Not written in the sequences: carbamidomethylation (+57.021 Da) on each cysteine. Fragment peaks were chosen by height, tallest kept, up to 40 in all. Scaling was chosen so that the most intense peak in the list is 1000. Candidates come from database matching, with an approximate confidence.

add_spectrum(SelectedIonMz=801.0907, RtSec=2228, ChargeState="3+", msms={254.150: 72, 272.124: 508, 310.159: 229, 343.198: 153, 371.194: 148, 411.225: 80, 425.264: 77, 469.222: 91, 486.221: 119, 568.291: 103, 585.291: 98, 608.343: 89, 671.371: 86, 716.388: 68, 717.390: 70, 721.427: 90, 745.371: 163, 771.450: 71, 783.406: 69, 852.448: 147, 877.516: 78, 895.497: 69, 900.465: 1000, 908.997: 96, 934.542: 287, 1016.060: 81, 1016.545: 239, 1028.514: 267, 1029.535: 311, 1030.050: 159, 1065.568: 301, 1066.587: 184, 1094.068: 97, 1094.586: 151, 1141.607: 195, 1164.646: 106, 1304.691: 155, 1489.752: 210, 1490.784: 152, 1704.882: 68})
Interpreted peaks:
  272.124 b3
  343.198 a4
  371.194 b4
  425.264 y3
  486.221 b5
  585.291 b6
  716.388 y5
  745.371 y12++
  852.448 y14++
  900.465 y7
  908.997 y15++
  1028.514 y8
  1065.568 y18++
  1094.068 y19++
  1141.607 y9
  1304.691 y10
  1489.752 y12
Sequence: DVGVDVLTLGQYLQPSQYHLR, 0.99
PTMs: none; Chemical formula: C108H169N29O33; Monoisotopic mass: 2400.2438 Da; Matched intensity: 56%; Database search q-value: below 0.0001; Source protein: Lipoyl synthase (lipA, Q1D4N0); Location: 223-243

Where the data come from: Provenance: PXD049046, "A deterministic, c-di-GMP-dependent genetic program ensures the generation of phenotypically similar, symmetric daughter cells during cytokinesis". organism=Myxococcus xanthus. Conditions of this sample: material: cells; treatment: biotin 100 µM and cephalexin 35 µg/ml; time: 4 h; medium: 1% CTT liquid medium; extract: streptavidin enrichment of biotinylated proteins, on-bead tryptic digest. Digestion enzyme: trypsin. Peptides were fragmented with HCD and the spectra were recorded on Orbitrap Exploris 480.